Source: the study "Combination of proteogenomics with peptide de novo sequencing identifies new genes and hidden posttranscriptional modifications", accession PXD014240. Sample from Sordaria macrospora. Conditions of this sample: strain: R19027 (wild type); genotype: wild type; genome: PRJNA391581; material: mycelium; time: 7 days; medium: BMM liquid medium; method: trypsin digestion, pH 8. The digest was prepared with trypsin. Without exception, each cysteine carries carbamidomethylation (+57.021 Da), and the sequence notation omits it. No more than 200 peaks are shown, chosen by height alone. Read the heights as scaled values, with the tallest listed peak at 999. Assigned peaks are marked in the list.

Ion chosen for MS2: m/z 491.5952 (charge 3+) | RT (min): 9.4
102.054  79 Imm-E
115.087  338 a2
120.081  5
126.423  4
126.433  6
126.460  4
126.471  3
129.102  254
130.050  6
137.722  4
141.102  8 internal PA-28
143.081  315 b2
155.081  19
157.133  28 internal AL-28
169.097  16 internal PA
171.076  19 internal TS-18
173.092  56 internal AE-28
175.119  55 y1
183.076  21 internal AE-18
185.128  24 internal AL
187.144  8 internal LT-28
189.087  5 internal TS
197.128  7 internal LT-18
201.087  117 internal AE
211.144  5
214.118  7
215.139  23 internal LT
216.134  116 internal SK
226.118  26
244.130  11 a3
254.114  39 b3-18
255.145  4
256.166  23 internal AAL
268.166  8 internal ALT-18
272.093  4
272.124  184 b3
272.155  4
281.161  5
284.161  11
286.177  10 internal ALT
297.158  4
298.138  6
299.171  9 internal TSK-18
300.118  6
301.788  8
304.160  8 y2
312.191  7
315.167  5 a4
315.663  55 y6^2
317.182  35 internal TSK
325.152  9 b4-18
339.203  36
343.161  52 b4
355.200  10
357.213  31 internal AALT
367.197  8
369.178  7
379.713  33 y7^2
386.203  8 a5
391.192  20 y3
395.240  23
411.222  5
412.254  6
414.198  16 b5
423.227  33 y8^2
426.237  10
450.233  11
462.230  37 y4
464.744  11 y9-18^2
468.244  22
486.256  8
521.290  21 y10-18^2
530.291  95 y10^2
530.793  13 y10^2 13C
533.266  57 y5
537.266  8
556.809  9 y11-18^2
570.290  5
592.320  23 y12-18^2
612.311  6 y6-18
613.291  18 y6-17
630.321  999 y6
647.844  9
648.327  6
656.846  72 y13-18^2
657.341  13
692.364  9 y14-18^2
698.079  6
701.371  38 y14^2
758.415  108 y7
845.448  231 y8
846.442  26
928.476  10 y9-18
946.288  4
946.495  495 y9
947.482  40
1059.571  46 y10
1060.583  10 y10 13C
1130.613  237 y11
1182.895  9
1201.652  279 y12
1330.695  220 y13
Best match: AAEAALTSKPAASER (confidence 0.99)
Mods: none | Error: +0.5 ppm | Matched intensity: 88% | Cleavages seen: 14 of 14 | Observed mass: 1471.764 Da | Order not fixed by the main ion series: none